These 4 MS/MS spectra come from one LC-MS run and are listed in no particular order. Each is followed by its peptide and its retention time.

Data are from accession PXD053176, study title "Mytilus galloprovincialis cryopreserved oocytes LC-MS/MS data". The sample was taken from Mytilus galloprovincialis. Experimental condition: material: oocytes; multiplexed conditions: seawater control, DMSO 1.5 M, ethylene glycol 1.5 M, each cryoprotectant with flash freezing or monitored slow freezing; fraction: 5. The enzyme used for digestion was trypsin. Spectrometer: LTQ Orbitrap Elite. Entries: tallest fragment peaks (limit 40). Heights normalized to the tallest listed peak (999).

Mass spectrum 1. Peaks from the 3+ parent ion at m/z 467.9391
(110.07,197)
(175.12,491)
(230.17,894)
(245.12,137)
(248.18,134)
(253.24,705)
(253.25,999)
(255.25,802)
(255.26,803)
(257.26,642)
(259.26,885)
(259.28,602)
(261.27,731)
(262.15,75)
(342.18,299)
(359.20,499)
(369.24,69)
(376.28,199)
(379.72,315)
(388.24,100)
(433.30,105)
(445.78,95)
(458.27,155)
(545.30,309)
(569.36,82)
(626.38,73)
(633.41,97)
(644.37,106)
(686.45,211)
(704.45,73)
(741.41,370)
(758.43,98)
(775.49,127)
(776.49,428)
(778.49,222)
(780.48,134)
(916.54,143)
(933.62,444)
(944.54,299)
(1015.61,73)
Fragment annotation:
175.12 y1
262.15 y2
359.20 y3
458.27 y4
545.30 y5
644.37 y6
758.43 b5
379.72 b5++
944.54 b7
245.12 y2-NH3
342.18 y3-NH3
569.36 b3-NH3
626.38 b4-NH3
741.41 b5-NH3
916.54 a7
230.17 cleaved tag
Proposed peptide: [TMT6plex]-RLSGDVSVPSR (99%)
Retention time: 68.5 min

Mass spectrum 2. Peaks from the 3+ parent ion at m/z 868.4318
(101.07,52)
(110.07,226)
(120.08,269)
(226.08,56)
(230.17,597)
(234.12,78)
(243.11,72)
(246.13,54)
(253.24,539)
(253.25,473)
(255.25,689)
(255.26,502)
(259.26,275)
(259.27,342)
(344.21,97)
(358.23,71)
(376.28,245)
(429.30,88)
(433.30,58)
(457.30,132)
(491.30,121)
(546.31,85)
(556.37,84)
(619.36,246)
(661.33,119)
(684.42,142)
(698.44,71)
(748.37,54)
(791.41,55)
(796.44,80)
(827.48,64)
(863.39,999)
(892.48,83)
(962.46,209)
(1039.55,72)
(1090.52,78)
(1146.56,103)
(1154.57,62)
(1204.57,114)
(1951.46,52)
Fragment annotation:
376.28 y1
491.30 y2
619.36 y3
892.48 y5
1039.55 y6
546.31 b3
661.33 b4
748.37 b5
863.39 b6
962.46 b7
1090.52 b8
1204.57 b9
101.07 Imm-Q
120.08 Imm-F
230.17 cleaved tag
Proposed peptide: [TMT6plex]-STQDSDVQNFVNFC[Carbamidomethyl]LQDK[TMT6plex] (99%)
Retention time: 147.9 min

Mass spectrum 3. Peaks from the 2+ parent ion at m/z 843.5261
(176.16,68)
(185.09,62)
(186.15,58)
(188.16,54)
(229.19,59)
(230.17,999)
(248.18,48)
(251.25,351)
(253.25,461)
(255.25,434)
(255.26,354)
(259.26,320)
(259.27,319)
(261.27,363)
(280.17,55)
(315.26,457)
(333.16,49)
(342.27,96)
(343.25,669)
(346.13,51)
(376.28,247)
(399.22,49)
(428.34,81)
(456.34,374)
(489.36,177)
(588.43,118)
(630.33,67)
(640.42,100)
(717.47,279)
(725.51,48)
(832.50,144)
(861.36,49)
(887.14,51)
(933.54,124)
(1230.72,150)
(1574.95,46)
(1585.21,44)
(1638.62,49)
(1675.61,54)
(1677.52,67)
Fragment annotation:
376.28 y1
489.36 y2
588.43 y3
717.47 y4
832.50 y5
933.54 y6
1230.72 y9
343.25 b1
456.34 b2
640.42 b4
315.26 a1
428.34 a2
346.13 internal TN[Deamidated]E
399.22 internal PSIT
230.17 cleaved tag
Proposed peptide: [TMT6plex]-ILPSITN[Deamidated]EVLK[TMT6plex] (99%)
Retention time: 151.1 min

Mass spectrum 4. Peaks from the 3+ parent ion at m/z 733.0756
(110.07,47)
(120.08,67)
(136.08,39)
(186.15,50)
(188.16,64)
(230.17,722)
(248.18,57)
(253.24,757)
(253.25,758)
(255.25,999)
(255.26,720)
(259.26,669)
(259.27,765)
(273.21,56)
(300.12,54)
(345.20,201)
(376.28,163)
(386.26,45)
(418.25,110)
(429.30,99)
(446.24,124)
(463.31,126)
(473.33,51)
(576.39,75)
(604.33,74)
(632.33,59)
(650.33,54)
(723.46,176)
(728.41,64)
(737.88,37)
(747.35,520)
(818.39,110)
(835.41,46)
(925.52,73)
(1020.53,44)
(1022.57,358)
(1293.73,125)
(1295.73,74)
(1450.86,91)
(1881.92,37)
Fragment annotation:
376.28 y1
463.31 y2
576.39 y3
723.46 y4
925.52 y6
1022.57 y7
1450.86 y9
345.20 b1
446.24 b2
632.33 b3
747.35 b4
818.39 b5
737.88 b9++
418.25 a2
604.33 a3
300.12 internal PSD
120.08 Imm-F
230.17 cleaved tag
Proposed peptide: [TMT6plex]-DTWN[Deamidated]AK[TMT6plex]PSDFLSK[TMT6plex] (99%)
Retention time: 129.4 min